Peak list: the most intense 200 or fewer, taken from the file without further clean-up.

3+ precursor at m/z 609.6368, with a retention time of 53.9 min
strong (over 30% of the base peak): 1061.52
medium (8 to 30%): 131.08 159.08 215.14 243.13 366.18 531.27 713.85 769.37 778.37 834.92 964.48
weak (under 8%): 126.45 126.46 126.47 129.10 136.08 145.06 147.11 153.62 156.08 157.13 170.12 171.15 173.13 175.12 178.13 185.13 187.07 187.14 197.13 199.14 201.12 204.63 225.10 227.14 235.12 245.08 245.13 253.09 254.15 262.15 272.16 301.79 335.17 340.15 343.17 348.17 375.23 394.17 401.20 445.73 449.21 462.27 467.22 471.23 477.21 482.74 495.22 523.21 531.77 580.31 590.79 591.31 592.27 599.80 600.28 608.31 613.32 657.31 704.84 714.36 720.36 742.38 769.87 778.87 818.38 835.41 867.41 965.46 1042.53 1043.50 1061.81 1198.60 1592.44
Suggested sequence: SALEIDHPPFEESLSR 99%
Chemical formula: C80H123N21O28 | Precursor error: +2.1 ppm | Matched intensity: 85% | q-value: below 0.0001 | Measured neutral mass: 1825.889 Da | Residues whose order the peaks leave open: S1-A2
Interpreted peaks: 131.08 a2, 157.13 int(AL-CO), 159.08 b2, 173.13 int(SL-CO), 175.12 y1, 185.13 int(AL), 201.12 int(SL), 215.14 int(LE-CO), 225.10 int(DH-CO), 235.12 int(HP), 243.13 int(LE), 245.13 y2-NH3, 253.09 int(DH), 254.15 b3-H2O, 262.15 y2, 272.16 b3, 366.18 int(IDH), 375.23 y3, 401.20 b4, 462.27 y4, 482.74 y8++, 495.22 int(EIDH), 531.27 y9++, 531.77 y9++ isotope, 590.79 y10-H2O++, 591.31 y5, 599.80 y10++, 657.31 y11++, 704.84 y12-H2O++, 713.85 y12++, 714.36 y12++ isotope, 720.36 y6, 769.37 y13-H2O++, 769.87 y13-H2O++ isotope, 778.37 y13++, 778.87 y13++ isotope, 834.92 y14++, 867.41 y7, 964.48 y8, 1043.50 y9-H2O, 1061.52 y9, 1198.60 y10

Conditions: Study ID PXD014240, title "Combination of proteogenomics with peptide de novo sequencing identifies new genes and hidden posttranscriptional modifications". Sample source (organism): Sordaria macrospora. Experimental condition: strain: R19027 (wild type); genotype: wild type; genome: PRJNA391581; material: mycelium; time: 7 days; medium: BMM liquid medium; method: trypsin digestion, pH 8. Protease for the digest: trypsin.